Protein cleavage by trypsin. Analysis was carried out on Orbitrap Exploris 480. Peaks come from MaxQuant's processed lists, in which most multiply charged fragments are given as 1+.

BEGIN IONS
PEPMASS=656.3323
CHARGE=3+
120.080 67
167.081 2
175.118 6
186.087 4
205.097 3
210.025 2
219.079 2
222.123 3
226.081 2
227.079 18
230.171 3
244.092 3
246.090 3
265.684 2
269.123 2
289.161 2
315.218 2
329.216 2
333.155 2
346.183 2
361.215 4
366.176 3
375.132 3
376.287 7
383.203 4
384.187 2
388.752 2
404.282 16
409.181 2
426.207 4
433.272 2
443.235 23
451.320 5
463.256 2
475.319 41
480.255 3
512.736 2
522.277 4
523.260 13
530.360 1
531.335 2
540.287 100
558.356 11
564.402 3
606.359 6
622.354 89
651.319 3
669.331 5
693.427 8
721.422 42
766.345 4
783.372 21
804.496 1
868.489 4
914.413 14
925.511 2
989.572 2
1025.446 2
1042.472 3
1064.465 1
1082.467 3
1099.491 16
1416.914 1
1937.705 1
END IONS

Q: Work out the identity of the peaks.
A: 175.12 y1, 289.16 y2, 346.18 y3, 443.24 y4, 222.12 y4++, 540.29 y5, 669.33 y6, 783.37 y7, 914.41 y8, 1042.47 y9, 1099.49 y10, 404.28 b1, 475.32 b2, 622.35 b3, 721.42 b4, 868.49 b5, 925.51 b6, 426.21 y4-NH3, 523.26 y5-NH3, 651.32 y6-H2O, 766.35 y7-NH3, 1025.45 y9-NH3, 512.74 y9-H2O++, 1082.47 y10-NH3, 558.36 b3-CH4SO, 804.50 b5-CH4SO, 989.57 b7-CH4SO, 376.29 a1, 693.43 a4, 186.09 GQ internal, 205.10 FG internal, 219.08 AM[Oxidation] internal, 226.08 NE-H2O internal, 244.09 NE internal, 246.09 MN internal, 269.12 PGN internal, 333.16 FGQ internal, 366.18 PPGN internal, 375.13 MNE internal, 120.08 imm F

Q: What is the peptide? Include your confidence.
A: [TMTpro]-VAM[Oxidation]VFGQMNEPPGNR (almost certain)

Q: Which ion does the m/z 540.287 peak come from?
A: At m/z 540.287 the ion is y5, which denotes the last 5 residues (PPGNR), charge 1+.

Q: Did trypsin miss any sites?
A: Zero.

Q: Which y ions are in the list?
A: y1, y2, y3, y4, y5, y6, y7, y8, y9 and y10.